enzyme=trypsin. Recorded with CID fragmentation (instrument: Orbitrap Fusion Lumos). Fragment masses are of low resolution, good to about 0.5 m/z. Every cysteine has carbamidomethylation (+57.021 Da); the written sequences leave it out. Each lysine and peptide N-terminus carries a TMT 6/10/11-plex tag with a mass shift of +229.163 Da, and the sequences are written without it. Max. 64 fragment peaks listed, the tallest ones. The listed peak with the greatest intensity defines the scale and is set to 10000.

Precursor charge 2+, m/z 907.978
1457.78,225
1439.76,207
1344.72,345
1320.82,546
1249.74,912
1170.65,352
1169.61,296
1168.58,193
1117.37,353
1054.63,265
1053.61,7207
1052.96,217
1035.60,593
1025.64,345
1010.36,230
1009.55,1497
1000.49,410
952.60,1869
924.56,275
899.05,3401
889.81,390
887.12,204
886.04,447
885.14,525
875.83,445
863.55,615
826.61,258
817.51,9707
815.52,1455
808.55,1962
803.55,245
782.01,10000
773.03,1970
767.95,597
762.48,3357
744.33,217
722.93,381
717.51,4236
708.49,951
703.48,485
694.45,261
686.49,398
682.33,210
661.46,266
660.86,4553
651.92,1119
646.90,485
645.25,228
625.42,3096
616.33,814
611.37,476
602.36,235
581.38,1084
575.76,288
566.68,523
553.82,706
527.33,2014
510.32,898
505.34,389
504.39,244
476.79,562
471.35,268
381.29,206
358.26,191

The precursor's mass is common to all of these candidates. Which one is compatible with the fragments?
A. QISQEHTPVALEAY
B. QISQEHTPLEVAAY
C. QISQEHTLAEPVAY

The answer is QISQEHTPVALEAY, option A. The b and y ions that match come to 21 for A, 15 for B and 14 for C.

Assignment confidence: very strong
Labelled peaks: 358.26: b1, 471.35: b2, 527.33: b7^2, 625.42: b9^2, 651.92: b10-H2O^2, 660.86: b10^2, 686.49: b4, 708.49: b11-H2O^2, 717.51: b11^2, 762.48: y7, 773.03: b12-H2O^2, 782.01: b12^2, 808.55: b13-H2O^2, 815.52: b5, 817.51: b13^2, 863.55: y8, 899.05: prec-H2O^2, 924.56: a6, 952.60: b6, 1000.49: y9, 1025.64: a7, 1035.60: b7-H2O, 1053.61: b7, 1054.63: b7+i, 1249.74: b9, 1320.82: b10, 1344.72: y12, 1439.76: y13-H2O, 1457.78: y13